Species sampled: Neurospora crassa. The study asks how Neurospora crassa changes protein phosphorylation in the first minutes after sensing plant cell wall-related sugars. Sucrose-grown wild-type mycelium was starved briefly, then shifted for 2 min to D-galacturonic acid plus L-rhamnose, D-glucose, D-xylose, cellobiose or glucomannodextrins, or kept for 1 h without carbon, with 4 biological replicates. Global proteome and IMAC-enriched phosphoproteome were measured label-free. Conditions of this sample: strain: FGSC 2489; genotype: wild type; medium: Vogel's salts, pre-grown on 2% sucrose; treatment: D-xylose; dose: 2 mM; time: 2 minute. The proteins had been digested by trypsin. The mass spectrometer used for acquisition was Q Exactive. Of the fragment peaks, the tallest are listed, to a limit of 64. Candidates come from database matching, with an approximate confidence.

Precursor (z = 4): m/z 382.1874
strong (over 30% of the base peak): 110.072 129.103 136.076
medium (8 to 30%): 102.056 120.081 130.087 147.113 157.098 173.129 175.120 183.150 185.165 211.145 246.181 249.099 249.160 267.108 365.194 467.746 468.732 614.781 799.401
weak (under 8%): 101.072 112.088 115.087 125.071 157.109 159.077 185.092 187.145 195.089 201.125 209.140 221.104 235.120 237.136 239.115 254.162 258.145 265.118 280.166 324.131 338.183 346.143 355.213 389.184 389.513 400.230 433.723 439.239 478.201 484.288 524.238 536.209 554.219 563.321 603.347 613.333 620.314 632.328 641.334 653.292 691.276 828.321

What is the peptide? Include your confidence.
SPLYEHGEETHVK (almost certain)

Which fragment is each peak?
immonium H = 110.072; immonium Y = 136.076; y1-H2O+ = 129.103; y1+ = 147.113; y8++ = 468.732; a2+ = 157.098; internal PL-CO = 183.150; y1-NH3+ = 130.087; y7+ = 799.401; y2+ = 246.181; internal EH-H2O = 249.099; internal PL = 211.145; y10++ = 614.781; internal EH = 267.108; immonium E = 102.056; internal TH = 239.115; internal TH-H2O = 221.104; internal HV = 237.136; y5+ = 613.333; internal HG = 195.089; b2+ = 185.092; b3-H2O+ = 280.166; internal HV-CO = 209.140; internal THV = 338.183; y4+ = 484.288; internal EHG = 324.131

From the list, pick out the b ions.
b2.

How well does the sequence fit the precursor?
Calculation gives m/z 382.1875, hence an error of -0.2 ppm.

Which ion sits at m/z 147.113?
m/z 147.113 is due to y1+, that is, the last residue (K), charge 1+.

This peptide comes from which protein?
Acetolactate synthase small subunit (ilv-4, Q1K5I3), residues 304 to 316.